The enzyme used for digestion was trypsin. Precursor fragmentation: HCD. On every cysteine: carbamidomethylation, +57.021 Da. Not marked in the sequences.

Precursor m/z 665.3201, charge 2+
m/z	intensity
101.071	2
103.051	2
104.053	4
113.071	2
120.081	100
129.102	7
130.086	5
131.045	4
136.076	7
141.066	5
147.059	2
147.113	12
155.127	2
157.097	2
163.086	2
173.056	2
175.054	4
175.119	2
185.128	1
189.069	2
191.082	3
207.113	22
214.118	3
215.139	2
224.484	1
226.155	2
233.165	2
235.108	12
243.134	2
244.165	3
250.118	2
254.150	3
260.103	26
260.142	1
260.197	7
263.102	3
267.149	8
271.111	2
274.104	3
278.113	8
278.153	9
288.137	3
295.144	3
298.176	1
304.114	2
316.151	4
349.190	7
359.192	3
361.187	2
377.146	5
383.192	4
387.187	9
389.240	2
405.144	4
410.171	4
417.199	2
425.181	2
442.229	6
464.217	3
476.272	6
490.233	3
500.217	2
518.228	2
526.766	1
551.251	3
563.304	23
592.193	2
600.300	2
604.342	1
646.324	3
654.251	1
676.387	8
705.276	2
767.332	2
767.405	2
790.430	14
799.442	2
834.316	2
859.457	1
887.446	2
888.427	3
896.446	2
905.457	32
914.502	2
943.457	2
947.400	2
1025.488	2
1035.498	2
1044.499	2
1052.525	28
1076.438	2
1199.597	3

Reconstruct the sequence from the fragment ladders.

The precursor ion (m/z 665.3201, charge 2+) has a neutral mass of 1328.626 Da.

Stepping through the y ions from the C-terminus, beginning from water plus a proton (19.018):
y1 147.113: +128.095 = K
y2 260.197: +113.084 = L/I
y3 389.240: +129.043 = E
y4 476.272: +87.032 = S
y5 563.304: +87.032 = S
y6 676.387: +113.083 = L/I
y7 790.430: +114.043 = N
y8 905.457: +115.027 = D
y9 1052.525: +147.068 = F
y10 1199.597: +147.072 = F
Last y ion to whole peptide (MH+): 130.04 = S with the terminal +43.01

The b ladder begins at 1.007 (a proton) and is read from the N-terminus:
b1 131.045: +130.038 = S with the terminal +43.01
b2 278.113: +147.068 = F
b3 425.181: +147.068 = F
b5 654.251: +229.070 = possibly D + N
b6 767.332: +113.081 = L/I

The peptide matched here is (carb)-SFFDNISSELK; its mass is calculated as 1328.625 Da. The ladders do not distinguish L from I.

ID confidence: 99%
Assignments: 120.081 imm. F; 905.457 y8; 1052.525 y9; 260.103 b2-H2O; 563.304 y5; 790.430 y7; 147.113 y1; 235.108 internal FD-CO; 278.113 b2; 267.149 internal FF-CO; 676.387 y6; 260.197 y2; 129.102 y1-H2O; 476.272 y4; 130.086 y1-NH3; 377.146 internal FDN; 131.045 b1; 410.171 internal FFD; 1199.597 y10; 263.102 internal FD; 490.233 internal FDNI; 295.144 internal FF; 888.427 y8-NH3; 887.446 y8-H2O; 103.051 a1; 1035.498 y9-NH3; 417.199 internal ISSE; 243.134 internal EL; 389.240 y3; 767.332 b6; 250.118 a2; 215.139 internal EL-CO; 600.300 y10 2+; 425.181 b3; 304.114 internal SSE; 526.766 y9 2+; 654.251 b5